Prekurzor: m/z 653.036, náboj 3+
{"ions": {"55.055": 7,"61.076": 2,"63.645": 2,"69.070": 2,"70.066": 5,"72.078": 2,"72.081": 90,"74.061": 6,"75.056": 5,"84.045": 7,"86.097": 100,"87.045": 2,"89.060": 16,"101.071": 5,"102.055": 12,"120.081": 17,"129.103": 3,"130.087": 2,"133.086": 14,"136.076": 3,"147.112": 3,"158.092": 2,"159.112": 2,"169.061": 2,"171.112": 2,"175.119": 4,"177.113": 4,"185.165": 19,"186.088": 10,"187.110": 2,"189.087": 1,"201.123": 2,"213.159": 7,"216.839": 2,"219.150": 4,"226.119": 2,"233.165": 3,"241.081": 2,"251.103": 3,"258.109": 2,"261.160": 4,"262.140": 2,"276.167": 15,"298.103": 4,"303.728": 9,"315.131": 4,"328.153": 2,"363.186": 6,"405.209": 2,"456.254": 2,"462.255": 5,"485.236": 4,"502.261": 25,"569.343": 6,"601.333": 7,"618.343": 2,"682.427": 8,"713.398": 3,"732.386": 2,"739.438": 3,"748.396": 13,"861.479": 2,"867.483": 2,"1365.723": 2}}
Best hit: RLGELLGQEVIFVPETR isolated at M+1
Probability: 0.90
Calculated mass: 1955.0840 Da; Observed mass: 1956.086 Da (M+1 peak)
Fragment annotation: {"P immonium": 70.066, "V immonium": 72.081, "T immonium": 74.061, "E-H2O immonium": 84.045, "L/I immonium": 86.097, "Q immonium": 101.071, "E immonium": 102.055, "F immonium": 120.081, "y1-NH3": 158.092, "LG internal": 171.112, "y1": 175.119, "VI-CO internal": 185.165, "GQ internal": 186.088, "VI internal": 213.159, "IF-CO internal": 233.165, "QE internal": 258.109, "IF internal": 261.160, "y2": 276.167, "GQE internal": 315.131, "y3": 405.209, "b4": 456.254, "y4-NH3": 485.236, "y4": 502.261, "b5": 569.343, "y5": 601.333, "b6": 682.427, "b7": 739.438, "y6": 748.396, "y7": 861.479}

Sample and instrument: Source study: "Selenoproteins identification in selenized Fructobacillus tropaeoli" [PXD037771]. The sample was prepared from Fructobacillus tropaeoli. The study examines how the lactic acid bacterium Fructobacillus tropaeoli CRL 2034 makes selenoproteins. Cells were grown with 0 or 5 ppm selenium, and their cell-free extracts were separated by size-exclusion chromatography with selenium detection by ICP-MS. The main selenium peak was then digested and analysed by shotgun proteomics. Conditions of this sample: strain: CRL 2034; material: cell-free extract; medium: MRSf; time: 24 h growth; extract: size-exclusion chromatography selenium peak fraction, trypsin digest. Proteins were cut into peptides with trypsin. Acquisition: HCD on Q Exactive HF.